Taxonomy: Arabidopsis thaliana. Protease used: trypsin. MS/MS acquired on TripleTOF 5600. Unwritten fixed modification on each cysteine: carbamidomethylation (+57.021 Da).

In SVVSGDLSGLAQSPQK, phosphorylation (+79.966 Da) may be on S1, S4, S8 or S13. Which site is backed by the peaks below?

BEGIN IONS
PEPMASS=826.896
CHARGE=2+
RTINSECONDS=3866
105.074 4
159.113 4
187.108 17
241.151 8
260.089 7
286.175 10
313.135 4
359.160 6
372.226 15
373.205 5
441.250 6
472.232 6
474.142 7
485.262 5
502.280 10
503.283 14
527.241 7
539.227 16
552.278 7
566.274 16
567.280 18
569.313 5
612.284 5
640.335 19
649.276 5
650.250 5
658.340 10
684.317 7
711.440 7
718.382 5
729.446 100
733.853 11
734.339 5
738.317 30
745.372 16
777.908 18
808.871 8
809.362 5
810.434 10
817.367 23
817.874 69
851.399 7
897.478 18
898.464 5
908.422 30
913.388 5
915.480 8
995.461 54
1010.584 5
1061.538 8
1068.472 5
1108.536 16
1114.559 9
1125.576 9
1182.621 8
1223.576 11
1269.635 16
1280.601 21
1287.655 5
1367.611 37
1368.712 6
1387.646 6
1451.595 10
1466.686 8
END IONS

SVVSGDLSGLAQS(ph)PQK, with S13 as the site. When tested against y4 at 539.227, y6 at 738.317 and y8 at 908.422, the placement at S13 holds and the placement at S8 does not. The signal assigned to y8 at 908.422, y10 at 1108.536 and y12 at 1280.601 is compatible with S13 and not with S4. y8 at 908.422, y12 at 1280.601 and y13 at 1367.611 can be matched with the modification on S13, but not with it on S1.

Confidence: confident, 99%
Peak annotations: 995.461 -> y9; 1367.611 -> y13; 738.317 -> y6; 908.422 -> y8; 1280.601 -> y12; 640.335 -> b7-H2O; 897.478 -> b10-H2O; 777.908 -> prec-H3PO4++; 187.108 -> b2; 1108.536 -> y10; 1269.635 -> y13-H3PO4; 539.227 -> y4; 745.372 -> b8; 372.226 -> y3; 733.853 -> y14++; 1223.576 -> y11; 810.434 -> y8-H3PO4; 286.175 -> b3; 658.340 -> b7; 1125.576 -> y11-H3PO4; 1114.559 -> b12; 915.480 -> b10; 1182.621 -> y12-H3PO4; 1466.686 -> y14; 527.241 -> b6-H2O; 260.089 -> internal-SGD; 684.317 -> y13++; 851.399 -> y7; 1368.712 -> y14-H3PO4; 441.250 -> y4-H3PO4; 373.205 -> b4; 569.313 -> y5-H3PO4; 612.284 -> y11++; 649.276 -> y5-H2O; 650.250 -> y5-NH3; 159.113 -> a2